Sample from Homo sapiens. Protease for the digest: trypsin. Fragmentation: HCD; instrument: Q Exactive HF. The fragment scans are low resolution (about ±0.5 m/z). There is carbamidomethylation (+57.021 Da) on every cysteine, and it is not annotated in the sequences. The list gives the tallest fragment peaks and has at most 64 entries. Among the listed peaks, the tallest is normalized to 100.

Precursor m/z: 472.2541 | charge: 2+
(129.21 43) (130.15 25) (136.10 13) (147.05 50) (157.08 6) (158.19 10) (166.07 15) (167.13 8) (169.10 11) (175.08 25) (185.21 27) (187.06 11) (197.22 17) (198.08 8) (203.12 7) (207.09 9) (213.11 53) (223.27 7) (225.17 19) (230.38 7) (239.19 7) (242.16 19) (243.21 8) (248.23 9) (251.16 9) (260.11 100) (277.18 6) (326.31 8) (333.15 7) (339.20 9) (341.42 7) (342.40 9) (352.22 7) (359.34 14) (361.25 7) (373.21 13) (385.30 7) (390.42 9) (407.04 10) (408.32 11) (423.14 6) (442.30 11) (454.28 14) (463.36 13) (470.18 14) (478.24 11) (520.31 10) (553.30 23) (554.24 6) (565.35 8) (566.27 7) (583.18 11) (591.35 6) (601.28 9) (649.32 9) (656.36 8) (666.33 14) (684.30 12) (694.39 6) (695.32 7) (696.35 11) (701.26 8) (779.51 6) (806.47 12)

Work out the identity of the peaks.
y1 +K = 147.05 | y2 +I = 260.11 | y3 +T = 361.25 | y7 = 806.47 | b2 +HS = 225.17 | b3 +N = 339.20 | b4 +M = 470.18 | b5 +L = 583.18 | b6 +T = 684.30 | y1-H2O = 129.21 | y2-H2O = 242.16 | b2-H2O = 207.09 | b5-H2O = 565.35 | b6-H2O = 666.33 | b7-H2O = 779.51 | a6 = 656.36 | precursor-H2O++ = 463.36

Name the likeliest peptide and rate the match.
- HSNMLTIK [confident]

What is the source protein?
Autophagy-related protein 2 homolog A (ATG2A, Q2TAZ0), residues 1554 to 1561.